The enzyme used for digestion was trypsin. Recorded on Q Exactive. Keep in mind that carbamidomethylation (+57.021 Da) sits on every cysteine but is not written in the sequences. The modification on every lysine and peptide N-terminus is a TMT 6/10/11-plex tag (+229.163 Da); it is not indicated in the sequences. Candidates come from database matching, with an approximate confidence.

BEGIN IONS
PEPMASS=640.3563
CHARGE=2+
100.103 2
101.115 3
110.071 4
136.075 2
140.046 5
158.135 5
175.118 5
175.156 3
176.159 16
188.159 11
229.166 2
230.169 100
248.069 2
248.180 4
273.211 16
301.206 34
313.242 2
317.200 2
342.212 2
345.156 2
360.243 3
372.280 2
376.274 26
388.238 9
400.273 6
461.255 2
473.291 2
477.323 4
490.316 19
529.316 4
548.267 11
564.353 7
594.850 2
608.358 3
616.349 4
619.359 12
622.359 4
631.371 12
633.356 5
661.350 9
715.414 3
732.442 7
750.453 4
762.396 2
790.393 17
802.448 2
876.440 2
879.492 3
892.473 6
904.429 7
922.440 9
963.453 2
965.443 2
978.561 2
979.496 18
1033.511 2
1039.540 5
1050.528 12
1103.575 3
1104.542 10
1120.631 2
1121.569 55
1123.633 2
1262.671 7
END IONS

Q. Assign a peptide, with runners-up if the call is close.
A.
#1 ASCLQ(+0.98)NK (confidence 99%)

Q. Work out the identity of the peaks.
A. 376.274 (y_1) | 490.316 (y_2) | 619.359 (y_3) | 732.442 (y_4) | 892.473 (y_5) | 979.496 (y_6) | 301.206 (b_1) | 388.238 (b_2) | 548.267 (b_3) | 661.350 (b_4) | 790.393 (b_5) | 904.429 (b_6) | 473.291 (y_2-NH3) | 715.414 (y_4-NH3) | 273.211 (a_1) | 360.243 (a_2) | 633.356 (a_4) | 762.396 (a_5) | 876.440 (a_6) | 230.169 (cleaved tag)

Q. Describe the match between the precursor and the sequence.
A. Error -2.1 ppm vs. calculated m/z 640.3577.